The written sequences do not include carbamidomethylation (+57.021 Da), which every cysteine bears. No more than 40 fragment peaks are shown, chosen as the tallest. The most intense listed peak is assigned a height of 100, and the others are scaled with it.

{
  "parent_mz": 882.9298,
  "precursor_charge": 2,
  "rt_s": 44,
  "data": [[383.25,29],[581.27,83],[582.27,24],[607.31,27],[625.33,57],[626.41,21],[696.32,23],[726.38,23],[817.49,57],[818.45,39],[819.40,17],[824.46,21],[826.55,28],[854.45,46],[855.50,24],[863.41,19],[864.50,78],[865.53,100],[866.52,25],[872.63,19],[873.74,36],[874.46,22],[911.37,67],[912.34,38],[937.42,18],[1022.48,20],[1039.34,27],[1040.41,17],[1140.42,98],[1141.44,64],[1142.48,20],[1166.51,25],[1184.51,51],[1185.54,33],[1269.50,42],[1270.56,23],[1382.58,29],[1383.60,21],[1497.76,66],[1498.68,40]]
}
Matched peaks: y5 at 581.27; y6 +D at 696.32; y7 +Q at 824.46; y8 +S at 911.37; y9 +Q at 1039.34; y10 +T at 1140.42; y11 +E at 1269.50; y12 +L at 1382.58; y13 +D at 1497.76; b3 +(+26.02)-LKD at 383.25; b5 +LE at 625.33; b6 +T at 726.38; b7 +Q at 854.45; b10 +SQD at 1184.51; y9-17 at 1022.48; b5-18 at 607.31; b10-18 at 1166.51; parent-18^2 at 873.74; y5+i at 582.27; b5+i at 626.41; b7+i at 855.50; y8+i at 912.34; y9+i at 1040.41; y10+i at 1141.44; b10+i at 1185.54; y11+i at 1270.56; y12+i at 1383.60; y13+i at 1498.68
Interpretation: (+26.02)-LKDLETQSQDGTFEK [highly likely, 85%]; or something else [less likely, 15%]
PTMs: an acetaldehyde adduct on the N-terminus | Bond coverage: 9 of 14 | Observed mass: 1763.845 Da | Residues whose order the peaks leave open: L1-K2, G11-K15

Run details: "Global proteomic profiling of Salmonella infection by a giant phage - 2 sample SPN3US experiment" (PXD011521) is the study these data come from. Protein digestion was performed with trypsin. MS used: LTQ Orbitrap Velos. Expect fragment mass errors of up to 0.5 m/z.